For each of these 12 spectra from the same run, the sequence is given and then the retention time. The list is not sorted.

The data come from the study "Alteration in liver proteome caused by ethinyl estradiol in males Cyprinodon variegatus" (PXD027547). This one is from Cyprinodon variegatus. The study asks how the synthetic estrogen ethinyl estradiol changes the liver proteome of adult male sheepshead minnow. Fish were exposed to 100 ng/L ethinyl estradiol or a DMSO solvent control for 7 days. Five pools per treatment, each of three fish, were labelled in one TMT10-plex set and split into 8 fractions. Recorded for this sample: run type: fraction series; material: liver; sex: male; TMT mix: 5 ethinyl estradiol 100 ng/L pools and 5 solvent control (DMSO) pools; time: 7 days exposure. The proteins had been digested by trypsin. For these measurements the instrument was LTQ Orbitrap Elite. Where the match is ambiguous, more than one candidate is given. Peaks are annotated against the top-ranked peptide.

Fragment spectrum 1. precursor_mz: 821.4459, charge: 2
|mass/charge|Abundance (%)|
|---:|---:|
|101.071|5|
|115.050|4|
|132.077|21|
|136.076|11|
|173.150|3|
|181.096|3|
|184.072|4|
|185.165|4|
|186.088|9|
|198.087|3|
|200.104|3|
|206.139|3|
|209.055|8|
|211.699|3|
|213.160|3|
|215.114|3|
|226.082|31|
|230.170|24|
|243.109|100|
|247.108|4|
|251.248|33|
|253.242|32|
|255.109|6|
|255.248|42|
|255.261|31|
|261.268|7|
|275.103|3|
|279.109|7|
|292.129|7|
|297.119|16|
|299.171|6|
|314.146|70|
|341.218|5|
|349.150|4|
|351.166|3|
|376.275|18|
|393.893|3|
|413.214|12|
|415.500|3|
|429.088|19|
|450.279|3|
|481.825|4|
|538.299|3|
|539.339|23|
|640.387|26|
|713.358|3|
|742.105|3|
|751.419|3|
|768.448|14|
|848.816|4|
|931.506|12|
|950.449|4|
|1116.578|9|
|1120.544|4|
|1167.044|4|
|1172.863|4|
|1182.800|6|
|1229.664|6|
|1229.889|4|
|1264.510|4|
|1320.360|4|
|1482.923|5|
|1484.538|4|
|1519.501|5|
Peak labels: 101.07 (imm. Q) | 136.08 (imm. Y) | 185.17 (int(VI-28)) | 186.09 (int(GQ)) | 200.10 (int(QA)) | 213.16 (int(VI)) | 215.11 (a2) | 226.08 (b2-17) | 230.17 (cleaved tag) | 243.11 (b2) | 292.13 (int(QY)) | 297.12 (b3-17) | 299.17 (int(QAV)) | 314.15 (b3) | 341.22 (int(AVIG)) | 349.15 (int(GQY)) | 376.28 (y1) | 413.21 (b4) | 539.34 (y2) | 640.39 (y3) | 751.42 (y4-17) | 768.45 (y4) | 931.51 (y5) | 1116.58 (y7) | 1229.66 (y8)
Best match: NQAVIGQYQTYK[TMT6plex]
Confidence: secure
Recorded at 87.2 min

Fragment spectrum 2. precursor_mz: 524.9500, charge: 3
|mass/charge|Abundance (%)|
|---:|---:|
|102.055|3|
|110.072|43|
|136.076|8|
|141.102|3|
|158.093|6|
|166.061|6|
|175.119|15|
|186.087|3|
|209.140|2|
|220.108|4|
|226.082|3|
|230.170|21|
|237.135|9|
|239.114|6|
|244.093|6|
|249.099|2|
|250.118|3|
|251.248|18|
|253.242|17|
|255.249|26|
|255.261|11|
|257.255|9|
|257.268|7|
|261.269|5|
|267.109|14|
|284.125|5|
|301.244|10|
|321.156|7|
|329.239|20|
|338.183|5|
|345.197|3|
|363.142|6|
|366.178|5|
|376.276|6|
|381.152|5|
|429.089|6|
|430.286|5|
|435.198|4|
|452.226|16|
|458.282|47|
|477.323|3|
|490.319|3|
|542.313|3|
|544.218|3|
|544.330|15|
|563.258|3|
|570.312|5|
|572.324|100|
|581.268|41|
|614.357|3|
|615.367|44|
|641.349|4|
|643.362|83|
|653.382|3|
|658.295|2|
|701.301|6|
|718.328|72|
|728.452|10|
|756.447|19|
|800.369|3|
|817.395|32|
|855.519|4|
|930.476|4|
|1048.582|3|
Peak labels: 102.06 (imm. E) | 110.07 (imm. H) | 136.08 (imm. Y) | 158.09 (y1-17) | 175.12 (y1) | 186.09 (int(NA)) | 209.14 (int(VH-28)) | 226.08 (int(EN-18)) | 230.17 (cleaved tag) | 237.14 (int(VH)) | 239.11 (int(HE-28)) | 244.09 (int(EN)) | 249.10 (int(HE-18)) | 267.11 (int(HE)) | 301.24 (a1) | 321.16 (y2-17) | 329.24 (b1) | 338.18 (y2) | 363.14 (int(HEN-18)) | 366.18 (int(VHE)) | 381.15 (int(HEN)) | 430.29 (a2) | 435.20 (y3-17) | 452.23 (y3) | 458.28 (b2) | 544.22 (int(HENY)) | 544.33 (a3) | 563.26 (y4-18) | 572.32 (b3) | 581.27 (y4) | 615.37 (a4) | 643.36 (b4) | 701.30 (y5-17) | 718.33 (y5) | 728.45 (a5) | 756.45 (b5) | 800.37 (y6-17) | 817.40 (y6) | 855.52 (b6) | 930.48 (y7)
Best match: [TMT6plex]-VENAIVHENYR
Confidence: secure
Recorded at 74.6 min

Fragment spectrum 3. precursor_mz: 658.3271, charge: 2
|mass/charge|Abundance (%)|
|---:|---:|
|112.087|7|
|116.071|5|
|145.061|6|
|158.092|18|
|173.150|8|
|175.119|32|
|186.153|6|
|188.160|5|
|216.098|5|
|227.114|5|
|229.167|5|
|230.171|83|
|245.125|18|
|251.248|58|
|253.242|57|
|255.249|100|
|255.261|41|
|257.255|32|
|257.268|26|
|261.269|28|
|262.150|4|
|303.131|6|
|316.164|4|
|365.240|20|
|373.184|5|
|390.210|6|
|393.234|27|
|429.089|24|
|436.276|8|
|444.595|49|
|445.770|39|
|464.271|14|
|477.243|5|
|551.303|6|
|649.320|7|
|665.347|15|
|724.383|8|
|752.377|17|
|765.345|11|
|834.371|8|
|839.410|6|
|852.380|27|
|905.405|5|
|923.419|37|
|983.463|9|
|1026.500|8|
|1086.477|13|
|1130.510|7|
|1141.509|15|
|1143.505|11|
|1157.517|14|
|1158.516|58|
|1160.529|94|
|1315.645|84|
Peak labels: 112.09 (imm. R-17) | 158.09 (y1-17) | 175.12 (y1) | 216.10 (int(ASG)) | 230.17 (cleaved tag) | 245.13 (y2-17) | 262.15 (y2) | 303.13 (int(SSGA)) | 316.16 (y3-17) | 365.24 (a1) | 373.18 (y4-17) | 390.21 (y4) | 393.23 (b1) | 436.28 (a2) | 464.27 (b2) | 477.24 (y5) | 551.30 (b3) | 649.32 (precursor-18(2+)) | 665.35 (b5) | 724.38 (a6) | 752.38 (b6) | 765.35 (y9) | 834.37 (y10-18) | 839.41 (b7) | 852.38 (y10) | 905.41 (y11-18) | 923.42 (y11) | 983.46 (b9) | 1315.65 (precursor)
Best match: [TMT6plex]-YASGGSSSGASR
Confidence: secure
Recorded at 37.5 min

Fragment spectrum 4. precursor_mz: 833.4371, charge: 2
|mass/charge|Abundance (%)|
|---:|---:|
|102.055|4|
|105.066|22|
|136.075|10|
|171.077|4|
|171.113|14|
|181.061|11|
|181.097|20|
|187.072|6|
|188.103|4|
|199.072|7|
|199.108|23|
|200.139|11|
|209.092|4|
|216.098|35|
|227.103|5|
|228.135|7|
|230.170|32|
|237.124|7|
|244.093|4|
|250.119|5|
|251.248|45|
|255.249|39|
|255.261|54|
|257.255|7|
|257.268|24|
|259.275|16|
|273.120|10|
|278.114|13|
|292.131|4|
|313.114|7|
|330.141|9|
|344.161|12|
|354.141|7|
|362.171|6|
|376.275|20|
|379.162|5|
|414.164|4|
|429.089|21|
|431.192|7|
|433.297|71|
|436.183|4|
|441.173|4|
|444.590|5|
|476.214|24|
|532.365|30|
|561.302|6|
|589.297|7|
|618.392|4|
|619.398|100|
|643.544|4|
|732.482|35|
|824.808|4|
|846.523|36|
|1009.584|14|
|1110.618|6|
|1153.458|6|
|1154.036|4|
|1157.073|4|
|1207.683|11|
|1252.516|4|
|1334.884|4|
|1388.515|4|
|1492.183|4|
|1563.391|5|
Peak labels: 102.06 (imm. E) | 136.08 (imm. Y) | 171.11 (int(PT-28)) | 181.10 (int(PT-18)) | 187.07 (int(GE)) | 188.10 (a2) | 199.07 (b2-17) | 199.11 (int(PT)) | 200.14 (int(NI-28)) | 209.09 (int(EP-18)) | 216.10 (b2) | 227.10 (int(EP)) | 228.14 (int(NI)) | 230.17 (cleaved tag) | 244.09 (int(GGE)) | 250.12 (int(YN-28)) | 273.12 (b3) | 278.11 (int(YN)) | 313.11 (b4-17) | 330.14 (b4) | 344.16 (int(PTY-18)) | 362.17 (int(PTY)) | 376.28 (y1) | 379.16 (int(TYN)) | 433.30 (y2) | 441.17 (b5-18) | 476.21 (int(PTYN)) | 532.37 (y3) | 589.30 (int(PTYNI)) | 619.40 (y4) | 732.48 (y5) | 846.52 (y6) | 1009.58 (y7) | 1207.68 (y9)
Best match: SQGGEPTYNISVGK[TMT6plex]
Confidence: secure
Recorded at 88.9 min

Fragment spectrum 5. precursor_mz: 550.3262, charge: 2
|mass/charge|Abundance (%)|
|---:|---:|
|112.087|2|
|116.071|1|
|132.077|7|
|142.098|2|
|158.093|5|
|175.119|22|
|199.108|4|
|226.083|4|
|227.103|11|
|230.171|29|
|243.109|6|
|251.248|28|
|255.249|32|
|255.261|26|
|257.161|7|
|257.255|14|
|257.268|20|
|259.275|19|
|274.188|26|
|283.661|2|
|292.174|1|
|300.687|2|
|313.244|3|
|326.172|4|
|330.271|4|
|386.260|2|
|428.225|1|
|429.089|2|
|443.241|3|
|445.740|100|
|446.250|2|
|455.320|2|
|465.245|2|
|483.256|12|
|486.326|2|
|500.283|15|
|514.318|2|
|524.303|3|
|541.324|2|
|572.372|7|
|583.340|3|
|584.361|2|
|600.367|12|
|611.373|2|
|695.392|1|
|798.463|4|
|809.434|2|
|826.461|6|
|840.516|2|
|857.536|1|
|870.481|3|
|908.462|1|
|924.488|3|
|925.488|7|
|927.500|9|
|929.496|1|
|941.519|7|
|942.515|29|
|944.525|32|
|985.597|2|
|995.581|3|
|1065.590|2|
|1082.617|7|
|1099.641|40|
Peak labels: 112.09 (imm. R-17) | 158.09 (y1-17) | 175.12 (y1) | 226.08 (b2-17) | 230.17 (cleaved tag) | 243.11 (b2) | 257.16 (y2-17) | 274.19 (y2) | 326.17 (int(PEV)) | 483.26 (y4-17) | 500.28 (y4) | 541.32 (precursor-18(2+)) | 572.37 (a3) | 583.34 (b3-17) | 584.36 (int(K[TMT6plex]PE)) | 600.37 (b3) | 798.46 (a5) | 809.43 (b5-17) | 826.46 (b5) | 840.52 (y5-17) | 857.54 (y5) | 985.60 (y6) | 1099.64 (precursor)
Best match: NQK[TMT6plex]PEVR
Confidence: secure
Recorded at 34.3 min

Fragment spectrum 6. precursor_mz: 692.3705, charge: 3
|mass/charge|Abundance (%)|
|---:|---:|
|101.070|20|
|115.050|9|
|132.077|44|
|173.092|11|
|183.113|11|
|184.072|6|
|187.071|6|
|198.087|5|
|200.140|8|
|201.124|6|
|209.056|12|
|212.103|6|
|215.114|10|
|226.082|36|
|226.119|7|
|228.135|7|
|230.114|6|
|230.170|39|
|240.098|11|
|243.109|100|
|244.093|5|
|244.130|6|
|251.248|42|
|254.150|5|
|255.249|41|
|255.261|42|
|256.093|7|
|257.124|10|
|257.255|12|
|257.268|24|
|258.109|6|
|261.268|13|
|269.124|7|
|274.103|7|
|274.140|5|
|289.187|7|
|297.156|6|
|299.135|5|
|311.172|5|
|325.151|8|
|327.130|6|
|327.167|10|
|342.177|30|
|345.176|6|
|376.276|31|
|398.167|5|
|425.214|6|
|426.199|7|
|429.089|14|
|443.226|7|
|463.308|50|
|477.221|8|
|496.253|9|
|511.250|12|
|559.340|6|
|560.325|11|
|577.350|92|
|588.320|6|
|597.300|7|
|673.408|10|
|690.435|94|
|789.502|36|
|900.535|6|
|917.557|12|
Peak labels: 101.07 (imm. Q) | 173.09 (int(TA)) | 183.11 (int(VT-18)) | 187.07 (int(AD)) | 200.14 (int(QV-28)) | 201.12 (int(VT)) | 212.10 (int(TQ-18)) | 215.11 (a2) | 226.08 (b2-17) | 226.12 (int(ATA-18)) | 228.14 (int(QV)) | 230.11 (int(TQ)) | 230.17 (cleaved tag) | 243.11 (b2) | 244.09 (int(ADG)) | 244.13 (int(ATA)) | 256.09 (int(DGT-18)) | 257.12 (int(QQ)) | 258.11 (int(AAD)) | 274.10 (int(DGT)) | 274.14 (int(TAT)) | 325.15 (b3-17) | 342.18 (b3) | 345.18 (int(TATA)) | 376.28 (y1) | 425.21 (b4-18) | 426.20 (b4-17) | 443.23 (b4) | 463.31 (y2) | 496.25 (b5-18) | 559.34 (y3-18) | 560.33 (y3-17) | 577.35 (y3) | 597.30 (b6-18) | 673.41 (y4-17) | 690.44 (y4) | 789.50 (y5) | 900.54 (y6-17) | 917.56 (y6)
Best match: NQVTATAADGTQQVINSK[TMT6plex]
Confidence: secure
Recorded at 91.8 min

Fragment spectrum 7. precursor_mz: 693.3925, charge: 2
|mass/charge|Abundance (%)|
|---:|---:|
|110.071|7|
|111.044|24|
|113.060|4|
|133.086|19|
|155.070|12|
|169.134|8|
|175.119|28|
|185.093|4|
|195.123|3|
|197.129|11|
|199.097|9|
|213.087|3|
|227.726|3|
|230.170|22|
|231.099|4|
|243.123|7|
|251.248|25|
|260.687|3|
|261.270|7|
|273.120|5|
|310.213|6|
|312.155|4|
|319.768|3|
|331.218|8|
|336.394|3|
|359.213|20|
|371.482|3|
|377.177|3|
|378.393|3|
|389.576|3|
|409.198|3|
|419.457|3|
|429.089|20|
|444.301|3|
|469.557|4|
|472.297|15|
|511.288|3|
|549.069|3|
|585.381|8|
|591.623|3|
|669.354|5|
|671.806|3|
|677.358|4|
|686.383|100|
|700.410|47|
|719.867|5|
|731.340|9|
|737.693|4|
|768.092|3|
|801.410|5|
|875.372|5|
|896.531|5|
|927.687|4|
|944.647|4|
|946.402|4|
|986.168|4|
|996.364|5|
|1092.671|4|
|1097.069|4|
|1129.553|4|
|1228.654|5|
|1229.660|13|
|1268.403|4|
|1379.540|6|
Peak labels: 169.13 (int(PV-28)) | 175.12 (y1) | 185.09 (int(DP-28)) | 197.13 (int(PV)) | 213.09 (int(DP)) | 230.17 (cleaved tag) | 273.12 (y2-17) | 310.21 (int(PVI)) | 312.16 (int(DPV)) | 331.22 (a1) | 359.21 (b1) | 377.18 (y3) | 444.30 (a2) | 472.30 (b2) | 585.38 (b3) | 669.35 (y6-17) | 686.38 (y6) | 700.41 (b4) | 801.41 (y7) | 896.53 (b6)
Best match: [TMT6plex]-ELLDPVISDR
Confidence: probable
Recorded at 122.1 min

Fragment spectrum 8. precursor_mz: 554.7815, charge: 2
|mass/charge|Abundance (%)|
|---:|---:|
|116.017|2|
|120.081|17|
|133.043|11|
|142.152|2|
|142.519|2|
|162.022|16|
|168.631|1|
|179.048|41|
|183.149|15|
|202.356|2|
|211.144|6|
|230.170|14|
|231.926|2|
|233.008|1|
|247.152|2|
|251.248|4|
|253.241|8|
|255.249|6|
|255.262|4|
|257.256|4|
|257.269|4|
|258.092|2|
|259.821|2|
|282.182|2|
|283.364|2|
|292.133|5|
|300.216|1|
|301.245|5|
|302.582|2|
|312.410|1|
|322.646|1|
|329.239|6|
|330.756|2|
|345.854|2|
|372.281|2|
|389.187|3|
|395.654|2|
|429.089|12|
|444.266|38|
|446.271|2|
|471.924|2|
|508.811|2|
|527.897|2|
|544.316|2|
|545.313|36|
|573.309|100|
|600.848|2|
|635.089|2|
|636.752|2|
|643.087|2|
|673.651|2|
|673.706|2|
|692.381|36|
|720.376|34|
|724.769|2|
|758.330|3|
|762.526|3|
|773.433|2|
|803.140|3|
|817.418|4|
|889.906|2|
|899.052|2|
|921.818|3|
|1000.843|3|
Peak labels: 120.08 (imm. F) | 133.04 (imm. C(cam)) | 179.05 (y1) | 183.15 (int(PL-28)) | 211.14 (int(PL)) | 230.17 (cleaved tag) | 292.13 (y2) | 301.25 (a1) | 329.24 (b1) | 389.19 (y3) | 444.27 (b2) | 545.31 (a3) | 573.31 (b3) | 692.38 (a4) | 720.38 (b4)
Best match: [TMT6plex]-VDEFPLC[Carbamidomethyl]
Confidence: secure
Recorded at 146.4 min

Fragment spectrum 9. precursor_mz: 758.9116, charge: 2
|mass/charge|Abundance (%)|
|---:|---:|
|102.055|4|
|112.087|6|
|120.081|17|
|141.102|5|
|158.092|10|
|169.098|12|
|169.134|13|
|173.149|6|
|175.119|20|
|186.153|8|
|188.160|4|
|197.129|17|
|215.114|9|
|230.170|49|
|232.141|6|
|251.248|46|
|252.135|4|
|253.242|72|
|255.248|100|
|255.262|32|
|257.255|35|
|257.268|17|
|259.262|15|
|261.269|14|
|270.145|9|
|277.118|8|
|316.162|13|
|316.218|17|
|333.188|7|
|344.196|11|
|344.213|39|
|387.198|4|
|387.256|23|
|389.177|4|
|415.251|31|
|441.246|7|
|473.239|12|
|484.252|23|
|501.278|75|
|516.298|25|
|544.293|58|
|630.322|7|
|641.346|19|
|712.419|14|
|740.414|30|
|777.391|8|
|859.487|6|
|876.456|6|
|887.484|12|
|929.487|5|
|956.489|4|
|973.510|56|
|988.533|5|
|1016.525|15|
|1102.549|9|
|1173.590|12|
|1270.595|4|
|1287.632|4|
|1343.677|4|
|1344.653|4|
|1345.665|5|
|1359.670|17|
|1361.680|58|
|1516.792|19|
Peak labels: 102.06 (imm. E) | 112.09 (imm. R-17) | 120.08 (imm. F) | 141.10 (int(PA-28)) | 158.09 (y1-17) | 169.10 (int(PA)) | 169.13 (int(PV-28)) | 175.12 (y1) | 197.13 (int(PV)) | 215.11 (y2-17) | 230.17 (cleaved tag) | 232.14 (y2) | 252.14 (int(PAT-18)) | 270.15 (int(PAT)) | 277.12 (int(FE)) | 316.16 (y3-17) | 316.22 (a1) | 333.19 (y3) | 344.20 (int(PVF)) | 344.21 (b1) | 387.20 (y4-17) | 387.26 (a2) | 415.25 (b2) | 473.24 (int(EPVF)) | 484.25 (y5-17) | 501.28 (y5) | 516.30 (a3) | 544.29 (b3) | 630.32 (y6) | 641.35 (b4) | 712.42 (a5) | 740.41 (b5) | 777.39 (y7) | 859.49 (a6) | 876.46 (y8) | 887.48 (b6) | 956.49 (y9-17) | 973.51 (y9) | 988.53 (a7) | 1016.53 (b7) | 1102.55 (y10) | 1173.59 (y11) | 1516.79 (precursor)
Best match: [TMT6plex]-NAEPVFEPATGR
Confidence: probable
Recorded at 87.0 min

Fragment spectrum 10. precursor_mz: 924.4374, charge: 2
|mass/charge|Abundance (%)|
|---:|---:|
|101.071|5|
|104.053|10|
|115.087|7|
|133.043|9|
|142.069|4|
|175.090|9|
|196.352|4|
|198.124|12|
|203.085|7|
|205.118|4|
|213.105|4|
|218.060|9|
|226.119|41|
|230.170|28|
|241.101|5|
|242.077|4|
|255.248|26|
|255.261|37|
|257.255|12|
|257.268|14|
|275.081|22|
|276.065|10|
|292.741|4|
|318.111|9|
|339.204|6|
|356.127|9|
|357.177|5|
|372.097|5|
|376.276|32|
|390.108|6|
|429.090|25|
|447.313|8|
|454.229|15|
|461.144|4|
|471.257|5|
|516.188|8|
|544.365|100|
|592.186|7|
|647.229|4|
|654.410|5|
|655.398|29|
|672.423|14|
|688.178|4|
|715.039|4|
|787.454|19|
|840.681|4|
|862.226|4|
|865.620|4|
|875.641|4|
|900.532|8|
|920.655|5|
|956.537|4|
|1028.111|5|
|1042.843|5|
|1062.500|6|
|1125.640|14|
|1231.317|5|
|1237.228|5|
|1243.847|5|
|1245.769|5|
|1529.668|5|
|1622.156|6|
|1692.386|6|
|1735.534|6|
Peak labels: 101.07 (imm. Q) | 104.05 (imm. M) | 133.04 (imm. C(cam)) | 175.09 (a2) | 203.09 (b2) | 230.17 (cleaved tag) | 275.08 (int(C[Carbamidomethyl]GG)) | 318.11 (b3) | 339.20 (int(PQI)) | 357.18 (int(QID)) | 376.28 (y1) | 390.11 (int(DC[Carbamidomethyl]GG)) | 447.31 (y2) | 454.23 (int(PQID)) | 544.37 (y3) | 592.19 (b6) | 654.41 (y4-18) | 655.40 (y4-17) | 672.42 (y4) | 787.45 (y5) | 900.53 (y6) | 1125.64 (y8)
Best match: MADC[Carbamidomethyl]GGMPQIDQPAK[TMT6plex]
Confidence: secure
Recorded at 92.9 min

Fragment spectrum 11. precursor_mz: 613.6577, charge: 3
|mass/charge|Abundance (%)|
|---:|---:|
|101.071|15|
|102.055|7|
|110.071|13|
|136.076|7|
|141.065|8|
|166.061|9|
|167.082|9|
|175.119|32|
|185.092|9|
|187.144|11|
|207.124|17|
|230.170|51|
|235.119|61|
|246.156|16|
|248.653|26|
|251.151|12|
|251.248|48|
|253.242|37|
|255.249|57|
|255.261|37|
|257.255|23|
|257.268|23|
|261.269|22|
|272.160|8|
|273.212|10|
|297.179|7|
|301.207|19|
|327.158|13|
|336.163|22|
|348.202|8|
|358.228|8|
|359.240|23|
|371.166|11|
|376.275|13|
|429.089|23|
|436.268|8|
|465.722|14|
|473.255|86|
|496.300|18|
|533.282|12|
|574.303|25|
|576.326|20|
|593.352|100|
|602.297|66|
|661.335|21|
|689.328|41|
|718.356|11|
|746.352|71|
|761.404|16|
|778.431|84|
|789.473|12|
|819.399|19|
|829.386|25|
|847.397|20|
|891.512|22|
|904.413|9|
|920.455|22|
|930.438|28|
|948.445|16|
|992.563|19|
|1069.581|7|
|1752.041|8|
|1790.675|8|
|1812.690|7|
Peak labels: 101.07 (imm. Q) | 102.06 (imm. E) | 110.07 (imm. H) | 175.12 (y1) | 207.12 (int(PH-28)) | 230.17 (cleaved tag) | 235.12 (int(PH)) | 246.16 (y2) | 248.65 (y4(2+)) | 251.15 (int(HL)) | 272.16 (int(TLG)) | 273.21 (a1) | 297.18 (y5(2+)) | 301.21 (b1) | 348.20 (int(PHL)) | 358.23 (b2) | 359.24 (y3) | 473.26 (b3) | 496.30 (y4) | 574.30 (a4) | 576.33 (y5-17) | 593.35 (y5) | 602.30 (b4) | 661.34 (a5) | 689.33 (b5) | 718.36 (a6) | 746.35 (b6) | 761.40 (y7-17) | 778.43 (y7) | 819.40 (a7) | 829.39 (b7-18) | 847.40 (b7) | 891.51 (y8) | 920.46 (a8) | 930.44 (b8-18) | 948.45 (b8) | 992.56 (y9)
Best match: [TMT6plex]-AGDESGTTLGQPHLAR
Confidence: secure
Recorded at 68.8 min

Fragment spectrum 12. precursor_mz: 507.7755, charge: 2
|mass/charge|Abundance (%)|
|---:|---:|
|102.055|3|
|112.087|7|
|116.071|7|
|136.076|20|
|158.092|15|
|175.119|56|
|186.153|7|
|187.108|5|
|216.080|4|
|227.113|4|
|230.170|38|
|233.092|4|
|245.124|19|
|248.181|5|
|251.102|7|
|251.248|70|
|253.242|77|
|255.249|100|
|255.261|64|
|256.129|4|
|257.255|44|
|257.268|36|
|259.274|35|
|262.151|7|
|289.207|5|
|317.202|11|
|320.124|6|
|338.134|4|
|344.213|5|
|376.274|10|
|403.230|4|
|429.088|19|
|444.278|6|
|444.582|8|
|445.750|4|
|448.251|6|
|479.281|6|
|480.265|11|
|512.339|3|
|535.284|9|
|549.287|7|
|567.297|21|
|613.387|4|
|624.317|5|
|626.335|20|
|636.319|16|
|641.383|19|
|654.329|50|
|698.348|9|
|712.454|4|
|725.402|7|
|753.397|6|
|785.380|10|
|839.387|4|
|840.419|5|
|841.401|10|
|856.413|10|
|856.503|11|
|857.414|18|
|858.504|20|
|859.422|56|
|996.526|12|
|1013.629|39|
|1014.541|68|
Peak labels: 112.09 (imm. R-17) | 136.08 (imm. Y) | 158.09 (y1-17) | 175.12 (y1) | 230.17 (cleaved tag) | 245.12 (y2-17) | 262.15 (y2) | 289.21 (a1) | 317.20 (b1) | 320.12 (int(YSS-18)) | 338.13 (int(YSS)) | 448.25 (y4) | 480.27 (b2) | 535.28 (y5) | 549.29 (b3-18) | 567.30 (b3) | 626.34 (a4) | 636.32 (b4-18) | 654.33 (b4) | 698.35 (y6) | 725.40 (a5) | 753.40 (b5) | 1014.54 (precursor)
Best match: [TMT6plex]-SYSSVSR
Confidence: secure
Recorded at 45.9 min